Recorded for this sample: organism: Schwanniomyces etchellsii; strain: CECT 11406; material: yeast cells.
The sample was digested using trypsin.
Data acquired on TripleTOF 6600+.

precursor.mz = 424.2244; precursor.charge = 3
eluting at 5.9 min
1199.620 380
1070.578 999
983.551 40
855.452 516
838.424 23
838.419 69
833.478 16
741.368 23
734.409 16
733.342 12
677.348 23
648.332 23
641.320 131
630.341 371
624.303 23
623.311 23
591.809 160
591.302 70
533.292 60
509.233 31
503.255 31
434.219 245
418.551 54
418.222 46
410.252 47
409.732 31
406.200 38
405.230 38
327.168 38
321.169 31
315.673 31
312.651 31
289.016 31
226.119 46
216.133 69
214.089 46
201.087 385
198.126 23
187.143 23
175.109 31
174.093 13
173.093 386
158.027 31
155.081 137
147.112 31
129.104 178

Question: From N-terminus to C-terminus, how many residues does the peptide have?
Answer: 11 amino acid residues.

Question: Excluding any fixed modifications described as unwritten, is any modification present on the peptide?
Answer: Yes. Modification list: carbamidomethylation on C9.

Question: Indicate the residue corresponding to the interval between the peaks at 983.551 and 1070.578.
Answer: Delta = 87.027; match: serine (S) (residue mass 87.032).

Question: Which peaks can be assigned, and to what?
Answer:
434.22 y3
533.29 y4
630.34 y5
315.67 y5 2+
855.45 y7
983.55 y8
1070.58 y9
1199.62 y10
201.09 b2
641.32 b6
321.17 b6 2+
741.37 y6-NH3
838.42 y7-NH3
591.30 y10-H2O 2+
591.81 y10-NH3 2+
623.31 b6-H2O
624.30 b6-NH3
312.65 b6-NH3 2+
173.09 a2
418.22 precursor-H2O 3+
418.55 precursor-NH3 3+
198.13 int(PQ-CO)
216.13 int(SK)
226.12 int(PQ)

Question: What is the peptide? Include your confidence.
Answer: AESKPQPVC[+57.0215]VR (99%)